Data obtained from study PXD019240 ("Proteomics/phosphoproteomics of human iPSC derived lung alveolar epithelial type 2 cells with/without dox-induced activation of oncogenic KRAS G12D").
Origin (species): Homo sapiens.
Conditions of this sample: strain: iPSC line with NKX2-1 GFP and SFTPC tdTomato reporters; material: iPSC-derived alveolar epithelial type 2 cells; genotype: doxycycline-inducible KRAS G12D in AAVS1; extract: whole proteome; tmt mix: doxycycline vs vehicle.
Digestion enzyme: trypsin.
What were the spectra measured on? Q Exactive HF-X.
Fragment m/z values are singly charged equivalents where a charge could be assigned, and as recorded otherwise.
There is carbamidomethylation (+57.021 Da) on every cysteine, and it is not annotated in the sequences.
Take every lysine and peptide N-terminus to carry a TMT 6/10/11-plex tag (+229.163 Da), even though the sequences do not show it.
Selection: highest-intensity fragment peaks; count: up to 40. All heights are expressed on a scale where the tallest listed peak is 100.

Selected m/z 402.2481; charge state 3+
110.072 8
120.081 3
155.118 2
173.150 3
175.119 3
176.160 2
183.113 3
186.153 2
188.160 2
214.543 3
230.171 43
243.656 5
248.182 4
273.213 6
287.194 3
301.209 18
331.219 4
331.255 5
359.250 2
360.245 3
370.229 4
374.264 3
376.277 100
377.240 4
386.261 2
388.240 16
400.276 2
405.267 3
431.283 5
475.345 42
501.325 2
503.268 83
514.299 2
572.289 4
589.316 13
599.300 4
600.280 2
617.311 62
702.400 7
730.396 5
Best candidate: ASDNLVK (98%)
Chemical formula: C47[13C]8H95N11[15N]2O16; Precursor mass error: -0.3 ppm; Share of listed intensity explained: 84%; Protein: Talin-1 (TLN1, Q9Y490); Taxon: Homo sapiens; Precursor neutral mass: 1203.722 Da; Stretches of unproven order: none
What each peak is:
m/z 376.28: y1
m/z 503.27: b3
m/z 617.31: b4
m/z 230.17: cleaved tag
m/z 475.35: y2
m/z 301.21: b1
m/z 388.24: b2
m/z 589.32: a4
m/z 702.40: a5
m/z 273.21: a1
m/z 730.40: b5
m/z 599.30: b4-H2O
m/z 370.23: b2-H2O
m/z 360.25: a2
m/z 359.25: y1-NH3
m/z 600.28: b4-NH3